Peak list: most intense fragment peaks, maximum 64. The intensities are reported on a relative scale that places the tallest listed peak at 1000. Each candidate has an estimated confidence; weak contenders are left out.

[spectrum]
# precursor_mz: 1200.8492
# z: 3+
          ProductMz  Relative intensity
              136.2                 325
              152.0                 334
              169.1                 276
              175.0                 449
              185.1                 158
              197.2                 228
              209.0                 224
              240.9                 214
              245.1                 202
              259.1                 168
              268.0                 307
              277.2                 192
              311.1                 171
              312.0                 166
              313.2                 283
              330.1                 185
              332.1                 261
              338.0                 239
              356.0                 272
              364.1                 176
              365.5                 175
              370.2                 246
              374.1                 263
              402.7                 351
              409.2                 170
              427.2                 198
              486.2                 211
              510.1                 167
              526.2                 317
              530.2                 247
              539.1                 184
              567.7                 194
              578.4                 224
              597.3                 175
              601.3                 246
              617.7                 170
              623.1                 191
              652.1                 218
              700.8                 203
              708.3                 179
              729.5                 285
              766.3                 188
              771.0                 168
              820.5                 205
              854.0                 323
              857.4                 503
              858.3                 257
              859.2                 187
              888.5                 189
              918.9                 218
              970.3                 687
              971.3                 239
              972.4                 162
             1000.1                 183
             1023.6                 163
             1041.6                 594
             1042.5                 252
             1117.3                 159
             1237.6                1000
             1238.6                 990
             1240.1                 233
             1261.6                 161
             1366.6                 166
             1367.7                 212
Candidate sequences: no peptide assigned
Precursor neutral mass: 3599.526 Da

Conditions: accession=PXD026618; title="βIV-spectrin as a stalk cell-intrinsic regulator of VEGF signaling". Sample origin: Mus musculus. The sample: material: endothelial cells; extract: phosphopeptide enrichment, TiO2. Note that the instrument was Orbitrap Fusion Lumos. Fragment m/z values are accurate only to about 0.5.